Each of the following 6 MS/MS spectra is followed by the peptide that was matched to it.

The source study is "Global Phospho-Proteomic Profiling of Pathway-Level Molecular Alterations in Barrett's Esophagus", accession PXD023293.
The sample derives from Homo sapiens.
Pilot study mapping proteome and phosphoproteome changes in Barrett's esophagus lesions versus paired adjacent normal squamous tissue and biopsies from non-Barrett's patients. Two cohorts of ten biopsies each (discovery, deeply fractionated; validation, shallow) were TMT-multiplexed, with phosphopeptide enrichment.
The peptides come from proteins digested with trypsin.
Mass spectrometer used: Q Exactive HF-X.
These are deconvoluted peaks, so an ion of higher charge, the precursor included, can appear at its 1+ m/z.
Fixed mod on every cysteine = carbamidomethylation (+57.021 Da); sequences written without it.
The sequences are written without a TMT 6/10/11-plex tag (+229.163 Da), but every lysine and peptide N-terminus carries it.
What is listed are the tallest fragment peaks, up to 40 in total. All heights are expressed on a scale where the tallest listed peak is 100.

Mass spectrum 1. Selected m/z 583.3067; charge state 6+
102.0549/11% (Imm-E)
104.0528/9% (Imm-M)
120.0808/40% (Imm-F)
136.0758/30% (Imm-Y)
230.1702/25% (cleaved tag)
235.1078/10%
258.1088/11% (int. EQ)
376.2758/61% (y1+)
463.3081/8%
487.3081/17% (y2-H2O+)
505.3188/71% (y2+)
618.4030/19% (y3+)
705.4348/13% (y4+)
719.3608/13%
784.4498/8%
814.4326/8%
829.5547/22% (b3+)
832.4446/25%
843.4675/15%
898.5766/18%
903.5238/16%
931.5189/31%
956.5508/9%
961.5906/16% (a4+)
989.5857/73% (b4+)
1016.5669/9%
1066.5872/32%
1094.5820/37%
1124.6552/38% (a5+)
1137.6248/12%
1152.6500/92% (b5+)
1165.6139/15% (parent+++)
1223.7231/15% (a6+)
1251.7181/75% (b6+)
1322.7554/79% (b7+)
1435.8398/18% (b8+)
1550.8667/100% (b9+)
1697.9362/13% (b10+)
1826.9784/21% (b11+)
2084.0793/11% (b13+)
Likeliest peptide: EKLCYVALDFEQEMATAASSSSLEK - 99%
Measured neutral mass: 3493.797 Da

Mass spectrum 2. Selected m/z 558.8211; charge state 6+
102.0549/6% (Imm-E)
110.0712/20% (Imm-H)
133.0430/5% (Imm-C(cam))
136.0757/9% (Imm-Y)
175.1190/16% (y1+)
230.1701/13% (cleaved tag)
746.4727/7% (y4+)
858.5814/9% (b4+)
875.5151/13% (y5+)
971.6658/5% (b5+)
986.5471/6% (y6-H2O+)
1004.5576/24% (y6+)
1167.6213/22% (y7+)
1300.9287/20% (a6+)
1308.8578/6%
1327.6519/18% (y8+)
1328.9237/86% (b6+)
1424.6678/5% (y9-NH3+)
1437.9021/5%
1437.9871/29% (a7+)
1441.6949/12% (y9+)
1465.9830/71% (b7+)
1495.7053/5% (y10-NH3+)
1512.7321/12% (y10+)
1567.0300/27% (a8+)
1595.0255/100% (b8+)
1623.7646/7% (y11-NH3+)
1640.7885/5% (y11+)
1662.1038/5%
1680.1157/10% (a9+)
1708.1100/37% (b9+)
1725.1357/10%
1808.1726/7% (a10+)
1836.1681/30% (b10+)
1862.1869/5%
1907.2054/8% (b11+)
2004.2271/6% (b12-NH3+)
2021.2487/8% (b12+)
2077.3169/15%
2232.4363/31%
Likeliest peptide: KLTGIKHELQANCYEEVKDR - 99%
Measured neutral mass: 3346.883 Da

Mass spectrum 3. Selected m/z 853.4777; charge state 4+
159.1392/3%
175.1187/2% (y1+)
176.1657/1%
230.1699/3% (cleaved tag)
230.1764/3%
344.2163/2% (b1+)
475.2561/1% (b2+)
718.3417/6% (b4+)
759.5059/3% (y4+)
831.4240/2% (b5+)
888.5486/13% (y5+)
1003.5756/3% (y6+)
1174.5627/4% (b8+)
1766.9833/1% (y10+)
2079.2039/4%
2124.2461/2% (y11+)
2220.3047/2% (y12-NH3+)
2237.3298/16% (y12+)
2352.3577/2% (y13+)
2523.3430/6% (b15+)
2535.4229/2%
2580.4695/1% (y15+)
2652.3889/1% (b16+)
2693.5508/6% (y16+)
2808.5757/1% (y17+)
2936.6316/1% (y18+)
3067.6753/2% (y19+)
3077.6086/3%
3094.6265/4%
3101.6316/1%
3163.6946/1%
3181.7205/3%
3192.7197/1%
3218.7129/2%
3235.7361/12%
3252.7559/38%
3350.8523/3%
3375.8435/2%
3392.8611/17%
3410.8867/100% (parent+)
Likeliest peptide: NMQDLVEDLKNKYEDEINKR - 99%
Measured neutral mass: 3409.882 Da

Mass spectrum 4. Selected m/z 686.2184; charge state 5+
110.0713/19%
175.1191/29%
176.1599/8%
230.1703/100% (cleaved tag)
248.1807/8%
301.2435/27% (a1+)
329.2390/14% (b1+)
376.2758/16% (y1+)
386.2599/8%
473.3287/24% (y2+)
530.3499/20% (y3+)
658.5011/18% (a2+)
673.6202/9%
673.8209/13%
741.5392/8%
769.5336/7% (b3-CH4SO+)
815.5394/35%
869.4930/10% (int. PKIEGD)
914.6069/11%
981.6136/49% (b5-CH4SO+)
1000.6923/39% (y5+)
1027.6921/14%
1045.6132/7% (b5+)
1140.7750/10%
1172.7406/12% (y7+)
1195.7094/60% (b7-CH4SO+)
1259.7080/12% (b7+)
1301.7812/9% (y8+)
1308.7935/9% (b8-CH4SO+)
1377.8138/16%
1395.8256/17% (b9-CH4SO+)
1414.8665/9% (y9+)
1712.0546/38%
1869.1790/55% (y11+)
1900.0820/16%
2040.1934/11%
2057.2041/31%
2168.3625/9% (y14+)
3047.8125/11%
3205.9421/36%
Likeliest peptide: VKM(+15.99)PDVDISVPKIEGDLKGPK - 99%
Measured neutral mass: 3426.056 Da

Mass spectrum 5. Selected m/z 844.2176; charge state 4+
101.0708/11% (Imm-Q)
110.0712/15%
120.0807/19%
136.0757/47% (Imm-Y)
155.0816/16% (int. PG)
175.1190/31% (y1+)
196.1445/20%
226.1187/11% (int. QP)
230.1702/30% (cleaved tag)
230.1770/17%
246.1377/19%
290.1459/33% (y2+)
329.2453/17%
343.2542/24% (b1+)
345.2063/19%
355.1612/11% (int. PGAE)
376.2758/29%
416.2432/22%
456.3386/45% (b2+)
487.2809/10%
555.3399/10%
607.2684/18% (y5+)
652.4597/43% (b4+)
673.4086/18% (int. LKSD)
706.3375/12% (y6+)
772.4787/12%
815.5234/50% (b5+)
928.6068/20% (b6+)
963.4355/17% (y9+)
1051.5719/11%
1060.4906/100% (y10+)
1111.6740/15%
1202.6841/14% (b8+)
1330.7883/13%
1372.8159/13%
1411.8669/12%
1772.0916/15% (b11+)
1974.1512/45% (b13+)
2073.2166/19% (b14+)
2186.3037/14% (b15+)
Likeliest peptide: LLPVYLNCVLKSDVLQPGAEVTTDDR - 99%
Measured neutral mass: 3372.841 Da

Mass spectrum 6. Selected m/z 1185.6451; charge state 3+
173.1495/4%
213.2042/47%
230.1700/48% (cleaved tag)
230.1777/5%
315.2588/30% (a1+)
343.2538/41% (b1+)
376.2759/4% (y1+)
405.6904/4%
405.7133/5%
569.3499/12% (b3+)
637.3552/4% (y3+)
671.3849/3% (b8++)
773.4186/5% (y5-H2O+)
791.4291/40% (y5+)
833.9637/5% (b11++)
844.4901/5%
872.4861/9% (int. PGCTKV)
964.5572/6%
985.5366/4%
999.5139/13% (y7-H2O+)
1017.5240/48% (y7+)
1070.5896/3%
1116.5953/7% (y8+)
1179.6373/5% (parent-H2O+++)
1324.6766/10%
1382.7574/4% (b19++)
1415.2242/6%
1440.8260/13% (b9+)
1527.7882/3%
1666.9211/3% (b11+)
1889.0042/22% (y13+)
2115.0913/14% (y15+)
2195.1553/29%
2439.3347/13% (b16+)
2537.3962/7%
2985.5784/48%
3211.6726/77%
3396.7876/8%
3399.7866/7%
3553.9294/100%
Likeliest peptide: IPEPGCTKVPEPGCTKVPEPGCTK - 90%
Measured neutral mass: 3553.913 Da